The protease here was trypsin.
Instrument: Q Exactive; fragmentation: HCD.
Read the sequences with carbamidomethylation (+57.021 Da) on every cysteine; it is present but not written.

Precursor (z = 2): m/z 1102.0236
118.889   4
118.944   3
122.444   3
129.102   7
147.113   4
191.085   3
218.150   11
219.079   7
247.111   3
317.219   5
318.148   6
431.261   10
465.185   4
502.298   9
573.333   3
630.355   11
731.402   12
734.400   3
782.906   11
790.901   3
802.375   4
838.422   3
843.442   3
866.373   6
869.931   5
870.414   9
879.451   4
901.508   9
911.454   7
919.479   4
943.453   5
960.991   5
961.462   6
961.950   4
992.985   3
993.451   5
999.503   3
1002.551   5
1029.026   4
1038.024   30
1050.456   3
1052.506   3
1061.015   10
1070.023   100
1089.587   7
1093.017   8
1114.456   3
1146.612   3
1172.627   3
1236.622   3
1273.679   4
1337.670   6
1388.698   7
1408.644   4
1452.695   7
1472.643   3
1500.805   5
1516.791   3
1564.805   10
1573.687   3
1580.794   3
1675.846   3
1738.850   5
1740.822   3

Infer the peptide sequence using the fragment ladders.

The precursor appears at m/z 1102.0236 with charge 2+; its neutral mass is 2202.033 Da.

y series (read from the C-terminus; start 19.018, water plus a proton):
y1 147.113: +128.095 = K
y2 218.150: +71.037 = A
y3 317.219: +99.069 = V
y4 431.261: +114.042 = N
y5 502.298: +71.037 = A
y6 573.333: +71.035 = A
y7 630.355: +57.022 = G
y8 731.402: +101.047 = T
y10 901.508: +170.106 = tentatively A + V, or G + L/I, order unknown
y11 1002.551: +101.043 = T
y12 1089.587: +87.036 = S
y13 1236.622: +147.035 = M(+15.99)
y14 1337.670: +101.048 = T
y15 1452.695: +115.025 = D
y16 1580.794: +128.099 = K
y18 1738.850: +158.056 = tentatively A + S, or G + T, order unknown
Whole peptide (MH+) minus the last y ion: 464.19 = unidentified residues

b series | from N-terminus | start H+ (1.007):
b2 219.079: +218.072 = tentatively A + M(+15.99), or M + S, order unknown
b3 318.148: +99.069 = V
b4 465.185: +147.037 = M(+15.99)
b ion 866.373: +401.188 = unidentified residues
b ion 1114.456: +248.083 = tentatively M(+15.99) + T, order unknown
b ion 1472.643: +358.187 = unidentified residues
b ion 1573.687: +101.044 = T

The steps fix <gap 218.072>VM(+15.99)<gap 158.056>KDTM(+15.99)ST<gap 170.106>TGAANVAK, where a mass stands for residues that they leave open.

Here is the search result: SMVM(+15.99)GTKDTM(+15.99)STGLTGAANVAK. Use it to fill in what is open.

- SM: calculated 218.073, observed 218.072
- GT: calculated 158.069, observed 158.056
- GL: calculated 170.106, observed 170.106
The whole peptide comes to 2202.033 Da, against 2202.033 measured.

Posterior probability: 0.99
Annotated peaks: 1070.023 parent-CH4SO 2+ | 731.402 y8 | 630.355 y7 | 218.150 y2 | 431.261 y4 | 901.508 y10 | 502.298 y5 | 1093.017 parent-H2O 2+ | 129.102 y1-H2O | 1452.695 y15 | 1388.698 y15-CH4SO | 219.079 b2 | 1089.587 y12 | 911.454 y19-CH4SO 2+ | 318.148 b3 | 866.373 b8 | 1337.670 y14 | 869.931 y18 2+ | 1002.551 y11 | 1738.850 y18 | 317.219 y3 | 943.453 y19 2+ | 960.991 y20-CH4SO 2+ | 993.451 b20 2+ | 802.375 b8-CH4SO | 1273.679 y14-CH4SO | 465.185 b4 | 1408.644 b14-CH4SO | 147.113 y1 | 1114.456 b10 | 1472.643 b14 | 1580.794 y16 | 1516.791 y16-CH4SO | 790.901 y16 2+ | 1050.456 b10-CH4SO | 191.085 a2 | 573.333 y6 | 1236.622 y13 | 992.985 y20 2+ | 1172.627 y13-CH4SO | 1573.687 b15